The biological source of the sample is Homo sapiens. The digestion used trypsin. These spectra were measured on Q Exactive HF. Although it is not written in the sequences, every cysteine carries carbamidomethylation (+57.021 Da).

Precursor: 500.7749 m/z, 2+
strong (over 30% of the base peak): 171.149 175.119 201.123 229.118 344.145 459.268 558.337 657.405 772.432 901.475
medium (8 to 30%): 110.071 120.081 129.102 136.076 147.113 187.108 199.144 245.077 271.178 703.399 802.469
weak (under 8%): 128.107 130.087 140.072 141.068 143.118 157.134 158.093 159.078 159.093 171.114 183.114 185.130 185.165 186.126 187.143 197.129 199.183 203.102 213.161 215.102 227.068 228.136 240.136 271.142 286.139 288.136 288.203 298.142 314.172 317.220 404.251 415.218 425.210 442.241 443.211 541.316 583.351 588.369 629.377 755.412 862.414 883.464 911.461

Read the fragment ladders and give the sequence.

The precursor, m/z 500.7749 with charge state 2+, has neutral mass 999.535 Da.

From the C-terminus, the y series, with water plus one proton (19.018) as its origin:
y1 175.119: +156.101 = R
y2 288.203: +113.084 = L/I
y4 459.268: +171.065 = a gap, perhaps G + N
y5 558.337: +99.069 = V
y6 657.405: +99.068 = V
y7 772.432: +115.027 = D
y8 901.475: +129.043 = E
Remaining mass between the last y ion and MH+: 99.07 = V

b ladder from the N-terminus, baseline proton = 1.007:
b2 229.118: +228.111 = a gap, perhaps D + L/I, or E + V, or M + P
b3 344.145: +115.027 = D
b4 443.211: +99.066 = V

Reading, N- to C-terminus: VEDVV{171.065}LR (unresolved stretches are given as masses). I and L are not distinguished.

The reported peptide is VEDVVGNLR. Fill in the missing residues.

GN weighs 171.064, for the gap of 171.065.
Its calculated mass is 999.535 Da, and the precursor gives 999.535.

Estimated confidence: 0.99
Fragment matches: y(1)-17 = 158.093; int VV-28 = 171.149; y(1) = 175.119; int DV-28 = 187.108; int VV = 199.144; a(2) = 201.123; int DV = 215.102; int ED-18 = 227.068; int NL = 228.136; b(2) = 229.118; int ED = 245.077; int VGN = 271.142; y(2)-17 = 271.178; y(2) = 288.203; int DVV = 314.172; b(3) = 344.145; a(4) = 415.218; y(4)-17 = 442.241; b(4) = 443.211; y(4) = 459.268; y(5) = 558.337; y(6) = 657.405; y(7)-17 = 755.412; y(7) = 772.432; y(8)-18 = 883.464; y(8) = 901.475